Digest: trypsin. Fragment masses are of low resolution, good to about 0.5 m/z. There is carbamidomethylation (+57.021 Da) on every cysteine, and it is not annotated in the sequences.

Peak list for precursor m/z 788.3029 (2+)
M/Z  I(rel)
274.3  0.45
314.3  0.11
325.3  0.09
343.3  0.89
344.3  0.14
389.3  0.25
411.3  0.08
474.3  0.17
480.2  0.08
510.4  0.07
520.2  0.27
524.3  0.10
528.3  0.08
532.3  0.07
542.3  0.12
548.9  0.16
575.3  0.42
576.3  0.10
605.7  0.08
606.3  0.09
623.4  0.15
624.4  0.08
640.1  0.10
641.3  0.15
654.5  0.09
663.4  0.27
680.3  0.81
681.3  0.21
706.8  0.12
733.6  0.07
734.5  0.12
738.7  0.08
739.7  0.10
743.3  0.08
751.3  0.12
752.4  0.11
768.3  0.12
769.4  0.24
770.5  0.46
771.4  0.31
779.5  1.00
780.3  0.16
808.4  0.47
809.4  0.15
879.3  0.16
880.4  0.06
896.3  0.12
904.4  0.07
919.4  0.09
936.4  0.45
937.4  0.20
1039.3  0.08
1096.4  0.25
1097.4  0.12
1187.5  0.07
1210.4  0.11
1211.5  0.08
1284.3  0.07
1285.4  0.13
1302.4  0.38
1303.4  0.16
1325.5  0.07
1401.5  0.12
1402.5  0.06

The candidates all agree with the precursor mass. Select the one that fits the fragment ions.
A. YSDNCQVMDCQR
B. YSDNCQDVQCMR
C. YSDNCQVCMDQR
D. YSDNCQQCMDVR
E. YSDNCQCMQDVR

D. Count the b and y ions that match: 13 for A, 13 for B, 13 for C, 20 for D and 17 for E.

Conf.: 99%
Peak labels:
m/z 274.3: y2+
m/z 389.3: y3+
m/z 480.2: b4+
m/z 520.2: y4+
m/z 548.9: y8++
m/z 605.7: y9++
m/z 640.1: b5+
m/z 663.4: y10++
m/z 680.3: y5+
m/z 681.3: y5+ isotope
m/z 706.8: y11++
m/z 751.3: b6-NH3+
m/z 768.3: b6+
m/z 779.5: prec-H2O++
m/z 808.4: y6+
m/z 809.4: y6+ isotope
m/z 879.3: b7-NH3+
m/z 880.4: b7-NH3+ isotope
m/z 896.3: b7+
m/z 919.4: y7-NH3+
m/z 936.4: y7+
m/z 937.4: y7+ isotope
m/z 1039.3: b8-NH3+
m/z 1096.4: y8+
m/z 1097.4: y8+ isotope
m/z 1187.5: b9+
m/z 1210.4: y9+
m/z 1211.5: y9+ isotope
m/z 1284.3: b10-H2O+
m/z 1285.4: b10-NH3+
m/z 1302.4: b10+
m/z 1303.4: b10+ isotope
m/z 1325.5: y10+
m/z 1401.5: b11+
m/z 1402.5: b11+ isotope